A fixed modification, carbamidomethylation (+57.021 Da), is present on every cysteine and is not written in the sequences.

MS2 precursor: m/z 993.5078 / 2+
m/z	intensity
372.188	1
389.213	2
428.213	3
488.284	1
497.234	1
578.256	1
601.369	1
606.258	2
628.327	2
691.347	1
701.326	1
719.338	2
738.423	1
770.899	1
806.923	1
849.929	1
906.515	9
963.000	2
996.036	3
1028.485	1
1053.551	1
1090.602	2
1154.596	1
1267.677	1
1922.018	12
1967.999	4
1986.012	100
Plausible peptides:
#1 SSLSACIITM[+15.9949]PAHLVQNK | 99%
Calculated mass: 1985.0074 Da
Species: Mus musculus
Peak labels: prec = 1986.012 | y8 = 906.515 | b5-H2O = 428.213 | b7 = 719.338 | b6 = 606.258 | y3 = 389.213 | y10-CH4SO = 1090.602 | y6 = 738.423 | y5 = 601.369 | a7 = 691.347 | a6 = 578.256 | b7-H2O = 701.326 | y15++ = 849.929 | y3-NH3 = 372.188 | y9 = 1053.551 | y4 = 488.284 | y13++ = 770.899 | y10 = 1154.596 | y11 = 1267.677

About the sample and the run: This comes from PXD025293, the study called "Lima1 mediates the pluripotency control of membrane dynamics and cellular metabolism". Taxonomy: Mus musculus. Digest: trypsin. Data acquired on timsTOF Pro. Multiply charged fragments may be listed at their singly charged m/z, since the data were charge-deconvoluted.